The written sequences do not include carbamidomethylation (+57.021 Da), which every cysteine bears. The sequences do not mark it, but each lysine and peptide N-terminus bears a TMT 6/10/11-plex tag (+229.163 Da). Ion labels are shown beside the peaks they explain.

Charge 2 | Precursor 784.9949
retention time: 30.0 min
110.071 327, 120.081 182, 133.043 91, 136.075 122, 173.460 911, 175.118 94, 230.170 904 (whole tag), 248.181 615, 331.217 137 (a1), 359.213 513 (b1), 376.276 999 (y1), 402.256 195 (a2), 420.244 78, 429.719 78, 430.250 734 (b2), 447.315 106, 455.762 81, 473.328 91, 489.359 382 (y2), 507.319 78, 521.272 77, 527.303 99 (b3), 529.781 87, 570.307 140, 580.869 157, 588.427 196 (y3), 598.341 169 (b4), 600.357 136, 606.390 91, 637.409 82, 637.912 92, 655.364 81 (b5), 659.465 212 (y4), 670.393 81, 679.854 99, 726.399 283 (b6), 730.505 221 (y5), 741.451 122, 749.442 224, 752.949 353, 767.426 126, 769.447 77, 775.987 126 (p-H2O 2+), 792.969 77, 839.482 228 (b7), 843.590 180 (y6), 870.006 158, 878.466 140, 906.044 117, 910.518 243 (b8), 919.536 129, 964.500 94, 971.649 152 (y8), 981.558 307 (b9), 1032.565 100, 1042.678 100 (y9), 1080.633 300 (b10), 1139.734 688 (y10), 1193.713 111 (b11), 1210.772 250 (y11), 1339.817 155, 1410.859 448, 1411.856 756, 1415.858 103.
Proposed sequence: EAPAGALAAVLK, almost certain, 99%
Modified residues: only the fixed ones
Theoretical neutral mass: 1567.9703 Da
Mass error: +3.1 ppm
Protein match: Deoxyhypusine synthase (DHPS, P49366)
Species: Homo sapiens
Stretches of unproven order: none

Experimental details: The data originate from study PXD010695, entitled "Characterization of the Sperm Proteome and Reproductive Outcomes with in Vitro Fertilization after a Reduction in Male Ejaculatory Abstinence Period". This one is from Homo sapiens. Enzyme used for proteolysis: trypsin. Fragmentation: HCD; instrument: Orbitrap Fusion.